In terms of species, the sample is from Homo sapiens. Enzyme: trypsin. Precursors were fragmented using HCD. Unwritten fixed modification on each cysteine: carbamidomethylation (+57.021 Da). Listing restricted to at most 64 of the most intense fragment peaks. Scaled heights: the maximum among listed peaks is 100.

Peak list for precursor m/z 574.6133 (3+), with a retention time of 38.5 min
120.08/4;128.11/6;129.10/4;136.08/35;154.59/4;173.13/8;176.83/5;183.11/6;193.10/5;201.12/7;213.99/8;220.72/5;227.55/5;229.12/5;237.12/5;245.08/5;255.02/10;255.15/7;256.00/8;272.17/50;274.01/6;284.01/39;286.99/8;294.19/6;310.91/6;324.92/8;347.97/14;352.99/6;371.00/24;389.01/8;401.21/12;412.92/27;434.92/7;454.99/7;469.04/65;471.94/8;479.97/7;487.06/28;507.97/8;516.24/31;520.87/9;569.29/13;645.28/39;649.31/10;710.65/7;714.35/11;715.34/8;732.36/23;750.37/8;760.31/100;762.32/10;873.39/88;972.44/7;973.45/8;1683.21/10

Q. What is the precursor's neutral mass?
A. Neutral mass = 3 × (m/z − 1.00728) = 1720.818 Da.

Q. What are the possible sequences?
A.
* VTSPTTYVLDEDEPR: 99%

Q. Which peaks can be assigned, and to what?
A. y6 (760.31) | y7 (873.39) | y2 (272.17) | y5 (645.28) | imm(Y) (136.08) | y4 (516.24) | b7-H2O (732.36) | b6-H2O (569.29) | y3 (401.21) | b7 (750.37) | a2 (173.13) | b2 (201.12) | y2-NH3 (255.15) | b2-H2O (183.11) | internal LD (229.12) | internal DE (245.08)